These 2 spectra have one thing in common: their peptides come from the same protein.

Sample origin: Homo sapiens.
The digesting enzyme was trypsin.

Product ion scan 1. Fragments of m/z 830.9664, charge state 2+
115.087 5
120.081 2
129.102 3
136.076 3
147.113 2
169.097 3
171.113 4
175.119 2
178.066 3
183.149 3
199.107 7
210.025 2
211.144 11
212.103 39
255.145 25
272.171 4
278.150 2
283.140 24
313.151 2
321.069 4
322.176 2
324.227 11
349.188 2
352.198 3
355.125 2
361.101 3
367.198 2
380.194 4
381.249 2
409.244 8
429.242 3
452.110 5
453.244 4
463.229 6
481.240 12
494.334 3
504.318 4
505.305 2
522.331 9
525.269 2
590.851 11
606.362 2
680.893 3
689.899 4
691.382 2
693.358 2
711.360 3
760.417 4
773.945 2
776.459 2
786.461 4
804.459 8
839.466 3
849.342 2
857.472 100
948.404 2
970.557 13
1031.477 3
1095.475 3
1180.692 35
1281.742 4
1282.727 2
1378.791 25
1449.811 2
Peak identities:
- 147.11: y1 +K
- 760.42: y8
- 857.47: y9 +P
- 429.24: y9²⁺
- 970.56: y10 +L
- 1180.69: y12 +PL
- 590.85: y12²⁺
- 1281.74: y13 +T
- 1378.79: y14 +P
- 689.90: y14²⁺
- 773.95: y16²⁺ +PA
- 212.10: b3 +GGP
- 283.14: b4 +A
- 380.19: b5 +P
- 481.24: b6 +T
- 691.38: b8 +PL
- 804.46: b9 +L
- 129.10: y1-H2O
- 839.47: y9-H2O
- 680.89: y14-H2O²⁺
- 463.23: b6-H2O
- 255.15: a4
- 352.20: a5
- 453.24: a6
- 169.10: int. PA
- 171.11: int. PT-CO
- 183.15: int. PL-CO
- 199.11: int. PT
- 211.14: int. PL
- 324.23: int. PLL
- 367.20: int. PAPT
- 409.24: int. PTPL
- 522.33: int. PTPLL
- 525.27: int. PPSATA
Rank 1: GGPAPTPLLPPSATASVK
Assignment confidence: 0.99

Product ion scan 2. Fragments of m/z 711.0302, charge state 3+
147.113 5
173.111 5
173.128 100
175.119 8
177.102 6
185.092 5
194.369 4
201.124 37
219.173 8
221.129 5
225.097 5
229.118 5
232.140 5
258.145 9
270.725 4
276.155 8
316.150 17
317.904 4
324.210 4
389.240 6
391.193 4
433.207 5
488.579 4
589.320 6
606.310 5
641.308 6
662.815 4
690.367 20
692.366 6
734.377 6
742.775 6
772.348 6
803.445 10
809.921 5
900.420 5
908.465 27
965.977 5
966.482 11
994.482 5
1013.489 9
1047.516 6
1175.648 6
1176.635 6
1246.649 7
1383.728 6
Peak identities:
- 147.11: y1 +K
- 276.16: y2 +E
- 389.24: y3 +I
- 589.32: y5 +AE
- 690.37: y6 +T
- 803.45: y7 +L
- 1175.65: y10 +MQL
- 1383.73: y12 +HA
- 692.37: y12²⁺
- 908.47: y16²⁺
- 965.98: y17²⁺ +D
- 201.12: b2 +SL
- 316.15: b3 +D
- 258.15: y2-H2O
- 734.38: y13-NH3²⁺
- 173.13: a2
- 185.09: int. PS
- 229.12: int. LD
- 433.21: int. PSFT
- 641.31: int. PSFTHA
- 966.48: y17²⁺ 13C
Rank 1: SLDPSFTHAMQLLTAEIEK
Assignment confidence: 0.99

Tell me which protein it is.
KH domain-containing, RNA-binding, signal transduction-associated protein 1 (KHDRBS1, Q07666).

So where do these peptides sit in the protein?
GGPAPTPLLPPSATASVK (79-96), SLDPSFTHAMQLLTAEIEK (113-131).

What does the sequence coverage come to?
Of the 443 residues in the protein, the peptides cover 37, or 8%.